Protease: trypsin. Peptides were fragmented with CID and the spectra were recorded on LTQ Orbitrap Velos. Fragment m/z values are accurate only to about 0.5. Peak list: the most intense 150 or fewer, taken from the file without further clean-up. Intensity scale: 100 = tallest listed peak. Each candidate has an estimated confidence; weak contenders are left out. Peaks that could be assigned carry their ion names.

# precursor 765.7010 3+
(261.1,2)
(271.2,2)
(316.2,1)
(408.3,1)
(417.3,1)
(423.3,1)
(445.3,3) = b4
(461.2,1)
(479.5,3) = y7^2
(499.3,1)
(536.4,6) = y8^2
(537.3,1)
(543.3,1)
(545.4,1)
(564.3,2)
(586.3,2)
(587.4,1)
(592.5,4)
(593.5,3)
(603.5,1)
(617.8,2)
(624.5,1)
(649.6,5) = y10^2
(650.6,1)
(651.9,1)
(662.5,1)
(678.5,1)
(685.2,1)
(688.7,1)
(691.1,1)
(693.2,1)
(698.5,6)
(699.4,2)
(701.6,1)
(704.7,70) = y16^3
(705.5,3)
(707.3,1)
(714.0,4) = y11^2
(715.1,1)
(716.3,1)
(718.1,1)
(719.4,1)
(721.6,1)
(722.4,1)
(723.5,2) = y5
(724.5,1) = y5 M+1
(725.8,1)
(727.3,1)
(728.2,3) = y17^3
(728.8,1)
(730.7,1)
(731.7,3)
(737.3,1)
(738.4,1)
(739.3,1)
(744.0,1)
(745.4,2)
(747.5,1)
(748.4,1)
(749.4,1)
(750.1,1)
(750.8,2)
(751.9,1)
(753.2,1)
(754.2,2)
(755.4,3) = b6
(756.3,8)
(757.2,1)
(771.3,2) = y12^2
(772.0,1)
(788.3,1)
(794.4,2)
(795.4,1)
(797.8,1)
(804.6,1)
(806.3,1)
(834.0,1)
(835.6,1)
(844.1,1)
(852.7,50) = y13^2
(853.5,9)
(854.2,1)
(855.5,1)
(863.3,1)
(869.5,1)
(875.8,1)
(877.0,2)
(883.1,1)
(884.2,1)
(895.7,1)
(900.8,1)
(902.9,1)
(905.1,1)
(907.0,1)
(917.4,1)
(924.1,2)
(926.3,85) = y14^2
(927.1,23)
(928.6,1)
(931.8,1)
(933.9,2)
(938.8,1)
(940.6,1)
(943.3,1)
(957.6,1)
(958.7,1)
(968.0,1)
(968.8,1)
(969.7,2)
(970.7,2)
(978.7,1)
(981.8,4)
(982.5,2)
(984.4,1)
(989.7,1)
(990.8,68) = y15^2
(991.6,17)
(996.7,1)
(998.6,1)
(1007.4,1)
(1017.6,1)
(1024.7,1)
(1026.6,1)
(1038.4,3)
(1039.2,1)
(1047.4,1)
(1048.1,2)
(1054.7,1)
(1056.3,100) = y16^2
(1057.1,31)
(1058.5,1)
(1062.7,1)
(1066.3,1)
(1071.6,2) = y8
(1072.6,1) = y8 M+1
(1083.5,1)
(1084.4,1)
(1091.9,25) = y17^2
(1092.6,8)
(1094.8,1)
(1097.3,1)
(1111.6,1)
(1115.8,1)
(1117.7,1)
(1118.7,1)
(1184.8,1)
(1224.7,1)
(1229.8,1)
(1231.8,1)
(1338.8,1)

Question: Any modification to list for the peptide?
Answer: No reportable modification.

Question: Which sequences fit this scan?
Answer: LAMEFYNELLNYAHYFTR (prob. 0.99)

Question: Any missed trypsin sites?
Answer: Missed sites: 0.

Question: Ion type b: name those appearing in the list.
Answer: b4 and b6.

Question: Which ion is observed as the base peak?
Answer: m/z 1056.3 is y16^2: the last 16 residues (MEFYNELLNYAHYFTR), charge 2+.

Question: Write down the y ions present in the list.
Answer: y5, y7, y8, y10, y11, y12, y13, y14, y15, y16 and y17.